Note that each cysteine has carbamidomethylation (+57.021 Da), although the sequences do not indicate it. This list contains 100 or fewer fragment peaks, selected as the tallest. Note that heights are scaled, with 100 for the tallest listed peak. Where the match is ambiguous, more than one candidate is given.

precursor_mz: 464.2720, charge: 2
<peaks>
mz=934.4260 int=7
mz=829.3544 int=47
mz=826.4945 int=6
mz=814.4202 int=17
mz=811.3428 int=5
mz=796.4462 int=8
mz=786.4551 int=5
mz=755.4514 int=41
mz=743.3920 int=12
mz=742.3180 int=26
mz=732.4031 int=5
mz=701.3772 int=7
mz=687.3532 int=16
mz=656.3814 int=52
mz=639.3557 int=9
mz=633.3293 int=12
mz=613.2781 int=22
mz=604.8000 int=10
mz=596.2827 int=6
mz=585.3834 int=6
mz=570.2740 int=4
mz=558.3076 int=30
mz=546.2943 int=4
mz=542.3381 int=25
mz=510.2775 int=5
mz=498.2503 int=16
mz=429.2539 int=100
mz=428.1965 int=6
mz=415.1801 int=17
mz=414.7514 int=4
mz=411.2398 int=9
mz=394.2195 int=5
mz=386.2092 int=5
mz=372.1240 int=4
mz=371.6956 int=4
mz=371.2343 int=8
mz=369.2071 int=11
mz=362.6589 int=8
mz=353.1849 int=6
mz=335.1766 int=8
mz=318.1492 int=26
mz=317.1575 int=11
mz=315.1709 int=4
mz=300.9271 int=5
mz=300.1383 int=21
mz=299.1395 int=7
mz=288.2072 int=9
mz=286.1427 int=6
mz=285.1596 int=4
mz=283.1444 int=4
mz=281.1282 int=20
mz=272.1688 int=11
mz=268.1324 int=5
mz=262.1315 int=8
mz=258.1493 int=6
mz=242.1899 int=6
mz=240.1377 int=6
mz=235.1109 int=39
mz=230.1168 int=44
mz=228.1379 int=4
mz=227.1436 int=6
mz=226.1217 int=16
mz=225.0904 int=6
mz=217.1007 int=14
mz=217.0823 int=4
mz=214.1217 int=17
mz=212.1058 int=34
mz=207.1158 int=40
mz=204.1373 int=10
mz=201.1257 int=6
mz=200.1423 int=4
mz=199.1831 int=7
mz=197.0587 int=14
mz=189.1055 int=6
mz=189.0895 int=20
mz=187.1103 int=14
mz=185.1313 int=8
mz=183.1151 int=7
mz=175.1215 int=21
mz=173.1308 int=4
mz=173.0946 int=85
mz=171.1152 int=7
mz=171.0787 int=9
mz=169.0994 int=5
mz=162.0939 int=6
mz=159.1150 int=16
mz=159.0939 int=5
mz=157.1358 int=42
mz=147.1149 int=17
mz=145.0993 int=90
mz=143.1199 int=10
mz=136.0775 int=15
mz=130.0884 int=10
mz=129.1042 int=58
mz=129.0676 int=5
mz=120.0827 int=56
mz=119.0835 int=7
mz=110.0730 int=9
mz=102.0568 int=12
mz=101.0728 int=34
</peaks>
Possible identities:
1. TAVNLPQGK, 99%
Elemental formula: C40H70N12O13
Precursor error: +11.8 ppm
Intensity explained: 36%
Backbone bonds with an ion: 7 of 8
Species: Carnobacterium divergens
What each peak is:
imm. Q	101.0728
y1-H2O	129.1042
y1-NH3	130.0884
a2	145.0993
y1	147.1149
b2	173.0946
y2-NH3	187.1103
y2	204.1373
internal PQG	283.1444
internal AVN	285.1596
y3-NH3	315.1709
b4	386.2092
y4-H2O	411.2398
y4	429.2539
y5	542.3381
y6-NH3	639.3557
y6	656.3814
y7	755.4514
y8	826.4945

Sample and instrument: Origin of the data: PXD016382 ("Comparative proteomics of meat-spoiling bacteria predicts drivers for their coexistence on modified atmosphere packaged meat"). The digest was prepared with trypsin. Which instrument and fragmentation? Q Exactive HF-X and HCD.